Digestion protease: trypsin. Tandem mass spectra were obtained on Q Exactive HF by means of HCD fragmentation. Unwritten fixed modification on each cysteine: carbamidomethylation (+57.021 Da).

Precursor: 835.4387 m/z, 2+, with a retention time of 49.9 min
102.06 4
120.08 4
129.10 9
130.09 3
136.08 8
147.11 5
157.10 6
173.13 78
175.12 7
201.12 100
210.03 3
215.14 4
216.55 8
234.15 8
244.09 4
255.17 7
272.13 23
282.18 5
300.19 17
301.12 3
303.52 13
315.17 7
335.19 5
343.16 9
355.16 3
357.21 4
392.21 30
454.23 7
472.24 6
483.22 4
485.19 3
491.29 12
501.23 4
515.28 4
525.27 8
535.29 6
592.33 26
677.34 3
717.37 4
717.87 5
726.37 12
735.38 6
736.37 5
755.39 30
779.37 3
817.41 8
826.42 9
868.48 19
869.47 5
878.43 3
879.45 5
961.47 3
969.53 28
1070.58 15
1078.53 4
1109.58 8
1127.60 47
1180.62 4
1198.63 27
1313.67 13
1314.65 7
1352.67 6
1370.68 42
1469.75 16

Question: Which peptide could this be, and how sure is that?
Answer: SIVGDAGTTLYTVGTSK
How sure: 99%

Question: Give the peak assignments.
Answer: [(147.11, "y1"), (234.15, "y2"), (335.19, "y3"), (392.21, "y4"), (491.29, "y5"), (592.33, "y6"), (755.39, "y7"), (868.48, "y8"), (969.53, "y9"), (1070.58, "y10"), (1127.60, "y11"), (1198.63, "y12"), (1313.67, "y13"), (1370.68, "y14"), (1469.75, "y15"), (735.38, "y15++"), (201.12, "b2"), (300.19, "b3"), (357.21, "b4"), (472.24, "b5"), (129.10, "y1-H2O"), (130.09, "y1-NH3"), (1109.58, "y11-H2O"), (1180.62, "y12-H2O"), (1352.67, "y14-H2O"), (677.34, "y14-NH3++"), (726.37, "y15-H2O++"), (282.18, "b3-H2O"), (454.23, "b5-H2O"), (525.27, "b6-H2O"), (173.13, "a2"), (157.10, "VG internal"), (215.14, "TL internal"), (244.09, "GDA internal"), (272.13, "VGD internal"), (301.12, "GDAG internal"), (343.16, "VGDA internal"), (136.08, "immonium Y")]

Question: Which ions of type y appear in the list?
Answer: y1, y2, y3, y4, y5, y6, y7, y8, y9, y10, y11, y12, y13, y14 and y15.